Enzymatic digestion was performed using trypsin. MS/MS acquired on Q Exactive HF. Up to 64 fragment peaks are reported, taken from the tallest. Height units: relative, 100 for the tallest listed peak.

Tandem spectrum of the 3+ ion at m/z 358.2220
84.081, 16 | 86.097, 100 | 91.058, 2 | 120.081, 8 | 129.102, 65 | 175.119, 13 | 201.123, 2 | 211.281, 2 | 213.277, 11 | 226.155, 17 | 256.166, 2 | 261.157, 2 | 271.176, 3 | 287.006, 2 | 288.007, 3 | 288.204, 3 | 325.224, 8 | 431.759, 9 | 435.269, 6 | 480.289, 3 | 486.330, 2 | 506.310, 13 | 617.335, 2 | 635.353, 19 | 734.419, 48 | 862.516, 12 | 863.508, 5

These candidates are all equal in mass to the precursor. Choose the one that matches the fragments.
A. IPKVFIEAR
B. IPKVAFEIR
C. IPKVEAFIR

Best fit: C

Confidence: high
Identified fragments: [(84.081, "immonium K-NH3"), (86.097, "immonium L/I"), (120.081, "immonium F"), (175.119, "y1"), (226.155, "int(PK)"), (271.176, "y2-NH3"), (288.204, "y2"), (325.224, "int(PKV)"), (431.759, "y7(2+)"), (435.269, "y3"), (480.289, "y8(2+)"), (506.310, "y4"), (617.335, "y5-H2O"), (635.353, "y5"), (734.419, "y6"), (862.516, "y7")]